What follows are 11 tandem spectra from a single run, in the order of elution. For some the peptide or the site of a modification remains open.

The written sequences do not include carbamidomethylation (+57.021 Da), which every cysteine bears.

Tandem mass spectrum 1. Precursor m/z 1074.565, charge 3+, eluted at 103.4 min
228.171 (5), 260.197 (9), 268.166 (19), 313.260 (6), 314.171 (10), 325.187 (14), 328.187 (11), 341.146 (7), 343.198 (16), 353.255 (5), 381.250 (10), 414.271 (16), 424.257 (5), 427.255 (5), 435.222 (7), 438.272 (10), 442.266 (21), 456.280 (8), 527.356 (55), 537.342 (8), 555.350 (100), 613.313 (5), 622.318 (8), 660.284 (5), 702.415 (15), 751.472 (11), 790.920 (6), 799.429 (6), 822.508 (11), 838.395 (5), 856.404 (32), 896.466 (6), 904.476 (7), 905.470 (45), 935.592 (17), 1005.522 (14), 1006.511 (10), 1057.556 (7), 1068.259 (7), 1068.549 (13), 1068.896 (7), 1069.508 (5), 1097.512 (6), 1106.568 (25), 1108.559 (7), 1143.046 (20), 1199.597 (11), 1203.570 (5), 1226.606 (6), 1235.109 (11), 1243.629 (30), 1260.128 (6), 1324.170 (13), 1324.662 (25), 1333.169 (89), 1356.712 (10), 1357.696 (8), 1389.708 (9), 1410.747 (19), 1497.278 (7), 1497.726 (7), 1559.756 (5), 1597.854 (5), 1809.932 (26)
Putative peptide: KVDVIPVAIGSESDPDQLLHTTSDNTNLIK with an M+2 precursor
Match confidence: 99%
Backbone bonds with an ion: 16 of 29
Species: Nematostella vectensis
Observed mass: 3220.673 Da (M+2 peak)
Stretches of unproven order: K1-V2, P6-V7, G10-D14, P15-D16, Q17-L18, S23-D24, N25-L28, I29-K30
Peaks accounted for: 228.171 -> b2, 260.197 -> y2, 268.166 -> int PVA, 314.171 -> int VDV, 325.187 -> b3-H2O, 328.187 -> int DVI, 341.146 -> int PDQ, 343.198 -> b3, 381.250 -> int IPVA, 414.271 -> a4, 424.257 -> b4-H2O, 427.255 -> int VDVI, 438.272 -> int PVAIG, 442.266 -> b4, 527.356 -> a5, 537.342 -> b5-H2O, 555.350 -> b5, 613.313 -> y11-H2O++, 622.318 -> y11++, 702.415 -> y6, 751.472 -> b7, 790.920 -> y14-NH3++, 799.429 -> y14++, 822.508 -> b8, 896.466 -> y16-H2O++, 904.476 -> y8, 905.470 -> y16++, 935.592 -> b9, 1005.522 -> y9, 1057.556 -> b20++, 1106.568 -> y10, 1143.046 -> y21++, 1199.597 -> y22++, 1226.606 -> y11-NH3, 1235.109 -> y23++, 1243.629 -> y11, 1324.170 -> y25-H2O++, 1324.662 -> y25-NH3++, 1333.169 -> y25++, 1356.712 -> y12, 1389.708 -> y26++, 1410.747 -> b14, 1597.854 -> y14, 1809.932 -> y16

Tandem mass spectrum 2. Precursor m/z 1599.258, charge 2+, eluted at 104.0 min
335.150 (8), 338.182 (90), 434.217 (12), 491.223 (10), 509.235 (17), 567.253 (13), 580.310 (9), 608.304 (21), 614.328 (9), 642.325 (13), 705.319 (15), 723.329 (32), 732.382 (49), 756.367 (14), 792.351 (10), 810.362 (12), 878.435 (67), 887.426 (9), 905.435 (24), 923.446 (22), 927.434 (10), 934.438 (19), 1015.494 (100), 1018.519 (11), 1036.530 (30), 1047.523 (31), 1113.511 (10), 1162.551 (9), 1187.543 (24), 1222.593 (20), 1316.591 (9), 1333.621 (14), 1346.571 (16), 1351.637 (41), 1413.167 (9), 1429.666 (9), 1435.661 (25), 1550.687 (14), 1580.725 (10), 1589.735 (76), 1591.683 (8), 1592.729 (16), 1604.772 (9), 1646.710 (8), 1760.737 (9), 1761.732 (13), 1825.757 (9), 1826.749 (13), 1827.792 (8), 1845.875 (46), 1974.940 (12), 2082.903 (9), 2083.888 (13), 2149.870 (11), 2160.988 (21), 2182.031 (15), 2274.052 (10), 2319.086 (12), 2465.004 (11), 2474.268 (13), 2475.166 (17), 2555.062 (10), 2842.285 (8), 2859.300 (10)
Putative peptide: ELEHVDSLLGEEPGVYLEGDHPTINDYR with an M+1 precursor
Match confidence: 99%
Backbone bonds with an ion: 17 of 27
Species: Nematostella vectensis
Observed mass: 3196.501 Da (M+1 peak)
Stretches of unproven order: E1-E3, G10-E11, P13-V15, G19-D20, P22-I24, N25-D26, Y27-R28
Peaks accounted for: 338.182 -> y2, 491.223 -> b4-H2O, 509.235 -> b4, 567.253 -> y4, 580.310 -> a5, 608.304 -> b5, 705.319 -> b6-H2O, 723.329 -> b6, 792.351 -> b7-H2O, 810.362 -> b7, 878.435 -> y7, 905.435 -> b8-H2O, 923.446 -> b8, 1015.494 -> y8, 1018.519 -> b9-H2O, 1036.530 -> b9, 1187.543 -> y10, 1222.593 -> b11, 1316.591 -> y11, 1333.621 -> b12-H2O, 1351.637 -> b12, 1413.167 -> y25++, 1429.666 -> y12, 1589.735 -> precursor-H2O++, 1592.729 -> y13, 1604.772 -> b15, 1845.875 -> y16, 2160.988 -> y19, 2182.031 -> b20, 2274.052 -> y20, 2319.086 -> b21, 2842.285 -> b26-NH3

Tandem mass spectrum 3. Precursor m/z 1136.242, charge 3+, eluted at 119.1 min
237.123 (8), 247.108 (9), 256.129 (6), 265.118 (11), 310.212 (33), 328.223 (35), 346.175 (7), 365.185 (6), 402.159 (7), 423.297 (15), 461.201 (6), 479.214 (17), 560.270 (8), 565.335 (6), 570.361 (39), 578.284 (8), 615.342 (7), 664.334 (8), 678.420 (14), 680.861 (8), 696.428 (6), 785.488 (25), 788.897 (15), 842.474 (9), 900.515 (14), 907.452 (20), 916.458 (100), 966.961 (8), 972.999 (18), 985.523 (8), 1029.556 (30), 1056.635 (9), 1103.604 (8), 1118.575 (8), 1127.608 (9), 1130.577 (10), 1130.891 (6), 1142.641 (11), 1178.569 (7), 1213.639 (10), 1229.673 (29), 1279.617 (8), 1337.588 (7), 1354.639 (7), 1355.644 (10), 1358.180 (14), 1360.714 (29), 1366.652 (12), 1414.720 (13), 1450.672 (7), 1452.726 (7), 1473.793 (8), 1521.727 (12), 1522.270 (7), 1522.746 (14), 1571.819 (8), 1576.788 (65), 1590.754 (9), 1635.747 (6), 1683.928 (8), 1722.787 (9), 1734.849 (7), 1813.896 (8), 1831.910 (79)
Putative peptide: YTVDVLCEGYHIANSPLIMSIEDSKPVQVK with an M+1 precursor
Match confidence: 99%
Backbone bonds with an ion: 19 of 29
Species: Nematostella vectensis
Observed mass: 3405.704 Da (M+1 peak)
Stretches of unproven order: Y1-T2, V3-D4, C7-E8, G9-Y10, A13-N14, P16-L17, P26-K30
Peaks accounted for: 237.123 -> a2, 247.108 -> b2-H2O, 265.118 -> b2, 346.175 -> b3-H2O, 461.201 -> b4-H2O, 479.214 -> b4, 560.270 -> b5-H2O, 570.361 -> y5, 578.284 -> b5, 615.342 -> y11++, 680.861 -> y12++, 785.488 -> y7, 842.474 -> y15++, 900.515 -> y8, 966.961 -> b17++, 1029.556 -> y9, 1103.604 -> y20++, 1142.641 -> y10, 1213.639 -> y22++, 1229.673 -> y11, 1337.588 -> b11, 1354.639 -> b24++, 1358.180 -> y24++, 1360.714 -> y12, 1414.720 -> y25++, 1450.672 -> b12, 1473.793 -> y13, 1635.747 -> b14, 1683.928 -> y15, 1722.787 -> b15

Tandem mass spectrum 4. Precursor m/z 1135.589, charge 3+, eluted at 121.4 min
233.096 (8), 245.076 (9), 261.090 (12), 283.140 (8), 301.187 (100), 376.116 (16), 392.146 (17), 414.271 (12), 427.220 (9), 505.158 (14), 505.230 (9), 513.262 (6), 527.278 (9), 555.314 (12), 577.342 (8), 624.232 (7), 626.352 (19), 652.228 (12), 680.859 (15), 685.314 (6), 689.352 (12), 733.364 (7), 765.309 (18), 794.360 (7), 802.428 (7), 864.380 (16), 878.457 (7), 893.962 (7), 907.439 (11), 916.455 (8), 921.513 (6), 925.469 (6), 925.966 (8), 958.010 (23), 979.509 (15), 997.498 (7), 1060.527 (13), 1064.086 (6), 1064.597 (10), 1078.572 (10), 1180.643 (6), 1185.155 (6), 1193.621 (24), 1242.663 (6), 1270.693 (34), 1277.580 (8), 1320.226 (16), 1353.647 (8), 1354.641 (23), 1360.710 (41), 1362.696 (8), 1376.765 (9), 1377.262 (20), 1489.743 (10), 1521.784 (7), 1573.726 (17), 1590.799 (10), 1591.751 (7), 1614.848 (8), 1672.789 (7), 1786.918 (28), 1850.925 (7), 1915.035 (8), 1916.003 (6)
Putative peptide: MEDEFLVGDQLLVKPVTEPGQVTSDVYLPGK with an M+1 precursor
Match confidence: 99%
Backbone bonds with an ion: 17 of 30
Species: Nematostella vectensis
Observed mass: 3403.745 Da (M+1 peak)
Stretches of unproven order: M1-E2, G8-L11, L12-V13, P15-V16, T17-E18, P19-Q21, S24-V26, P29-K31
Peaks accounted for: 233.096 -> a2, 245.076 -> int ED, 261.090 -> b2, 283.140 -> int PGQ, 301.187 -> y3, 376.116 -> b3, 392.146 -> int DEF, 414.271 -> y4, 427.220 -> int PVTE, 505.158 -> b4, 505.230 -> int DEFL, 577.342 -> y5, 624.232 -> a5, 652.228 -> b5, 680.859 -> y13++, 765.309 -> b6, 864.380 -> b7, 878.457 -> y8, 893.962 -> y17++, 979.509 -> y9, 1064.086 -> y20++, 1064.597 -> y20++ 13C, 1078.572 -> y10, 1270.693 -> y24++, 1277.580 -> b11, 1320.226 -> y25++, 1360.710 -> y13, 1376.765 -> y26++, 1377.262 -> y26++ 13C, 1590.799 -> y15, 1786.918 -> y17, 1915.035 -> y18

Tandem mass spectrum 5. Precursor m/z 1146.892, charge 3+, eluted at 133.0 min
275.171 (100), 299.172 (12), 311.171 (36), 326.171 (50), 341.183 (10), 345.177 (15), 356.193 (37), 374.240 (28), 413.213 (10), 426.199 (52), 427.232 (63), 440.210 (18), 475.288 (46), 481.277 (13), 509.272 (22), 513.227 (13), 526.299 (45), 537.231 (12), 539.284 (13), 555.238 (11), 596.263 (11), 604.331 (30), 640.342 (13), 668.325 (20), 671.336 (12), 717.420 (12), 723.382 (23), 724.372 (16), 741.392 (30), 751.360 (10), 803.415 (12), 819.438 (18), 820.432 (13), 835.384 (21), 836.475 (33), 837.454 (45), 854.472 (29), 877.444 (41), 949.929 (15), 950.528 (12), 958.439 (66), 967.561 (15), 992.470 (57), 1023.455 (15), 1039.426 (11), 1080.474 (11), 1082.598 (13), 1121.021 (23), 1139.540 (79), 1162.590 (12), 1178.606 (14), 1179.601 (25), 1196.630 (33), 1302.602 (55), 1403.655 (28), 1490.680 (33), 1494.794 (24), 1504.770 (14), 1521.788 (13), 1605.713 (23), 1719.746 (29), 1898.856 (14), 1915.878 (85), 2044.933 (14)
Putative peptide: NIQAVNTILDNPVEPVNDSTYFDCLETVAGK with an M+2 precursor
Match confidence: 99%
Backbone bonds with an ion: 24 of 30
Species: Nematostella vectensis
Observed mass: 3437.654 Da (M+2 peak)
Stretches of unproven order: N1-Q3, P12-V13, P15-V16, A29-K31
Peaks accounted for: 275.171 -> y3, 299.172 -> int QAV, 311.171 -> int NPV, 326.171 -> int PVE, 356.193 -> b3, 374.240 -> y4, 413.213 -> int QAVN, 426.199 -> int DNPV, 427.232 -> b4, 475.288 -> y5, 509.272 -> b5-NH3, 513.227 -> int PVNDS, 526.299 -> b5, 604.331 -> y6, 640.342 -> b6, 717.420 -> y7, 723.382 -> b7-H2O, 724.372 -> b7-NH3, 741.392 -> b7, 837.454 -> b8-NH3, 854.472 -> b8, 877.444 -> y8, 949.929 -> y17-NH3++, 950.528 -> b9-NH3, 958.439 -> y17++, 967.561 -> b9, 992.470 -> y9, 1082.598 -> b10, 1121.021 -> y20++, 1139.540 -> y10, 1178.606 -> b11-H2O, 1179.601 -> b11-NH3, 1196.630 -> b11, 1302.602 -> y11, 1403.655 -> y12, 1490.680 -> y13, 1504.770 -> b14-NH3, 1521.788 -> b14, 1605.713 -> y14, 1719.746 -> y15, 1898.856 -> y17-NH3, 1915.878 -> y17, 2044.933 -> y18

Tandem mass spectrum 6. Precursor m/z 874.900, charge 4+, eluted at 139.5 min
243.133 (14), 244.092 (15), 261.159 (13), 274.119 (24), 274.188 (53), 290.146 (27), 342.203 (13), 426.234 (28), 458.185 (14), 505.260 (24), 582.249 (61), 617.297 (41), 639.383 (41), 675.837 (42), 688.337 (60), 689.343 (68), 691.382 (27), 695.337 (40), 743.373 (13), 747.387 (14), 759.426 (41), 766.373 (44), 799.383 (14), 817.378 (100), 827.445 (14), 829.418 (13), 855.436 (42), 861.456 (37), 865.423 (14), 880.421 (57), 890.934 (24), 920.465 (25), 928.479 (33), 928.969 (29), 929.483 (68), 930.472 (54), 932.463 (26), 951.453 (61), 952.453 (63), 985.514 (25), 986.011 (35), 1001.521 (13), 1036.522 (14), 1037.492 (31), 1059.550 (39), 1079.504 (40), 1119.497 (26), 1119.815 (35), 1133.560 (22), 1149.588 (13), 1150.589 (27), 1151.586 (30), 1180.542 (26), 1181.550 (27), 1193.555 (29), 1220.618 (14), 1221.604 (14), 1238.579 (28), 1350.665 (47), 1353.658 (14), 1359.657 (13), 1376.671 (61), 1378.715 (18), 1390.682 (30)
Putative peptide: EKDDVTIMGFFDGEDDKMLESYLEANNDVR with an M+1 precursor
Match confidence: 60%
Observed mass: 3495.571 Da (M+1 peak)
Peaks accounted for: 274.188 -> y2, 617.297 -> y5, 688.337 -> y6, 689.343 -> y6 13C, 799.383 -> y7-H2O, 817.378 -> y7, 930.472 -> y8, 1119.497 -> b10-NH3, 1180.542 -> y10, 1181.550 -> y10 13C

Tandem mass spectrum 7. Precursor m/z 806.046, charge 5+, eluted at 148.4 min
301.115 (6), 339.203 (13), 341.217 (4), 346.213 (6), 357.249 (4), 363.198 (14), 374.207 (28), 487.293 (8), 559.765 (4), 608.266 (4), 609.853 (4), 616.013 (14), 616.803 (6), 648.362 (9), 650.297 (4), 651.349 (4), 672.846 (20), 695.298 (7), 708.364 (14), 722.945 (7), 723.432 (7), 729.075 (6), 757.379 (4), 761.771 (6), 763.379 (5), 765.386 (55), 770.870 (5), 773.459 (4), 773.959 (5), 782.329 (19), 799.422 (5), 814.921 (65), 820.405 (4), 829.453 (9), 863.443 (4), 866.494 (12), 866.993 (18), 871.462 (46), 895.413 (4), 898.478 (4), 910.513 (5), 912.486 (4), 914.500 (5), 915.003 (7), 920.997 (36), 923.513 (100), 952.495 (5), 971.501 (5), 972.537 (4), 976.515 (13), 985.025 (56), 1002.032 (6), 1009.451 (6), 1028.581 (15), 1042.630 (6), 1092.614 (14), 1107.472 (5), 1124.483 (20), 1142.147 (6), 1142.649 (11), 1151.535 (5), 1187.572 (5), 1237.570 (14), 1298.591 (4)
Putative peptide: IIKHSFEIIHLLTGENPLQVLVNAIINSGPREDSTR with an M+2 precursor
Match confidence: 90%
Backbone bonds with an ion: 15 of 35
Species: Nematostella vectensis
Observed mass: 4025.194 Da (M+2 peak)
Stretches of unproven order: I1-H10, L12-T13, G14-E15, N27-D33, S34-R36
Peaks accounted for: 301.115 -> int GEN, 339.203 -> int PLQ, 341.217 -> int LQV, 363.198 -> y3, 559.765 -> y10++, 609.853 -> b10++, 616.013 -> b16+++, 648.362 -> b17+++, 672.846 -> y12++, 708.364 -> y13++, 761.771 -> b20+++, 765.386 -> y14++, 773.459 -> b13++, 773.959 -> b13++ 13C, 814.921 -> y15++, 866.494 -> b15++, 866.993 -> b15++ 13C, 871.462 -> y16++, 898.478 -> y25+++, 912.486 -> y17-NH3++, 914.500 -> b16-H2O++, 915.003 -> b16-NH3++, 920.997 -> y17++, 923.513 -> b16++, 976.515 -> y18-NH3++, 985.025 -> y18++, 1028.581 -> b18++, 1092.614 -> b19++, 1142.147 -> b20++, 1142.649 -> b20++ 13C

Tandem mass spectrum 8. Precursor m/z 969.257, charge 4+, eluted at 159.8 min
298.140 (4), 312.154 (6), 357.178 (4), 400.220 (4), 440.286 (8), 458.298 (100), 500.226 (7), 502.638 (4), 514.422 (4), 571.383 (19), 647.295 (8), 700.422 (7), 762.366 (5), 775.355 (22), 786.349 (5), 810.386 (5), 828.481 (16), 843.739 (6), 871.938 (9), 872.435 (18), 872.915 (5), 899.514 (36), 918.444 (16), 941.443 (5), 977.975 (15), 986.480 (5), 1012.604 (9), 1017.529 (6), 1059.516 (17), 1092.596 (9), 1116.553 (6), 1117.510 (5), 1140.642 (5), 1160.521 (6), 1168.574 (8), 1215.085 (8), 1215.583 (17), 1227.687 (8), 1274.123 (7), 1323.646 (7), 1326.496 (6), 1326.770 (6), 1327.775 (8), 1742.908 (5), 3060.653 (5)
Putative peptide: SQHFFQPSSNPFKPLPDYLESVVSQLAQELPTLK with an M+2 precursor
Match confidence: 90%
Backbone bonds with an ion: 15 of 33
Species: Nematostella vectensis
Observed mass: 3872.999 Da (M+2 peak)
Stretches of unproven order: S1-F4, P7-N10, P11-L15, P16-D17, L19-V22, S24-Q25, P31-K34
Peaks accounted for: 400.220 -> int SQLA, 440.286 -> y4-H2O, 458.298 -> y4, 500.226 -> b4, 571.383 -> y5, 647.295 -> b5, 700.422 -> y6, 775.355 -> b6, 828.481 -> y7, 871.938 -> b15++, 872.435 -> b15++ 13C, 899.514 -> y8, 977.975 -> b17++, 1012.604 -> y9, 1059.516 -> b18++, 1160.521 -> b10, 1215.085 -> b21-H2O++, 1215.583 -> b21-NH3++, 1227.687 -> y11, 1326.770 -> y12, 1327.775 -> y12 13C

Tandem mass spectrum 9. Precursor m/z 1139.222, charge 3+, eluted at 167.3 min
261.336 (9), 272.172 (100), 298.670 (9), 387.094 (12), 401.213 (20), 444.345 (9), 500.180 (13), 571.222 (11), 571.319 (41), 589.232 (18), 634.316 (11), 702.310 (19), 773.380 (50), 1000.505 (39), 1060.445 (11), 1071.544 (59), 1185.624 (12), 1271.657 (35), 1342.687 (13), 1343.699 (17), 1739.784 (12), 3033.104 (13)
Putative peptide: ECDLAIEDINTVINN[Deamidated]LDQASLANISDGLEPR with an M+2 precursor
Match confidence: 25%
Alternative assignments: ECDLAIEDIN[Deamidated]TVINNLDQASLANISDGLEPR with an M+2 precursor (20%); ECDLAIEDINTVINNLDQASLANISDGLEPR with an M+3 precursor (20%); ECDLAIEDINTVIN[Deamidated]NLDQASLANISDGLEPR with an M+2 precursor (20%)
Either deamidation, or the instrument picked a heavier isotope.
Species: Nematostella vectensis
Observed mass: 3414.644 Da (M+2 peak)
Peaks accounted for, assuming the first: 272.172 -> y2, 387.094 -> b3-H2O, 401.213 -> y3, 500.180 -> b4-H2O, 571.222 -> b5-H2O, 571.319 -> y5, 589.232 -> b5, 702.310 -> b6, 773.380 -> y7, 1000.505 -> y9, 1071.544 -> y10, 1271.657 -> y12, 1342.687 -> y13, 1343.699 -> y13 13C

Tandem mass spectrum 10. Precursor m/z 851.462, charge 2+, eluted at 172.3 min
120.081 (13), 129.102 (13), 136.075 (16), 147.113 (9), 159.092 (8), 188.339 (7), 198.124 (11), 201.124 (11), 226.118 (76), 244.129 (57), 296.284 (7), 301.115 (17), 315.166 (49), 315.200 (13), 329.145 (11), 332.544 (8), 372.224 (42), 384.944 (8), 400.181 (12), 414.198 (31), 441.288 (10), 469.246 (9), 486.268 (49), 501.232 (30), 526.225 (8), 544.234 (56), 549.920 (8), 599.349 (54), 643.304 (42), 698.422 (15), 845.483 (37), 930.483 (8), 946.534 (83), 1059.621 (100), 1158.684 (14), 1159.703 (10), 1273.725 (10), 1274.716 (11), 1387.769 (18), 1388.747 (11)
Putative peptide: [Carbamyl]-SIANDVITFVLNGPAK
Match confidence: 90%
Backbone bonds with an ion: 13 of 15
Species: Nematostella vectensis
Observed mass: 1700.909 Da
Stretches of unproven order: S1-I2, P14-A15
Peaks accounted for: 120.081 -> immonium F, 129.102 -> y1-H2O, 147.113 -> y1, 201.124 -> y2-NH3, 226.118 -> b2-H2O, 244.129 -> b2, 301.115 -> int AND, 315.166 -> b3, 315.200 -> y3, 329.145 -> int NDV, 372.224 -> y4, 400.181 -> int ANDV, 414.198 -> int IAND, 469.246 -> y5-NH3, 486.268 -> y5, 526.225 -> b5-H2O, 544.234 -> b5, 599.349 -> y6, 643.304 -> b6, 698.422 -> y7, 845.483 -> y8, 946.534 -> y9, 1059.621 -> y10, 1158.684 -> y11, 1273.725 -> y12, 1387.769 -> y13

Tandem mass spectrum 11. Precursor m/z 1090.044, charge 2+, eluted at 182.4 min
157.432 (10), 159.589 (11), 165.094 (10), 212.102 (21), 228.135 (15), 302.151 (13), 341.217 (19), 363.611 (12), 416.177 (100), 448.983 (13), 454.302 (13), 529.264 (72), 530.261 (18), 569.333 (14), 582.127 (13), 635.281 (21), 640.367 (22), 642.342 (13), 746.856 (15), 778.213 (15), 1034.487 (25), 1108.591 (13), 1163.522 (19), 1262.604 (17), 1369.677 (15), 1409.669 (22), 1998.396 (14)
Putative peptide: [Carbamyl]-SVADLIQFVEGTLQNMQDK
Match confidence: 40%
Observed mass: 2178.073 Da
Peaks accounted for: 212.102 -> b2-H2O, 416.177 -> b4, 529.264 -> b5, 635.281 -> y5, 642.342 -> b6, 1034.487 -> y9, 1163.522 -> y10, 1262.604 -> y11, 1409.669 -> y12

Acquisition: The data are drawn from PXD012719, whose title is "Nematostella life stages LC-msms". The sample comes from Nematostella vectensis. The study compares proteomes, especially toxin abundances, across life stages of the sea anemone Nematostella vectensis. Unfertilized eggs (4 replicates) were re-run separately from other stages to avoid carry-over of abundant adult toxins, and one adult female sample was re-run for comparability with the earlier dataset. Digested with trypsin. Acquisition: HCD on Q Exactive.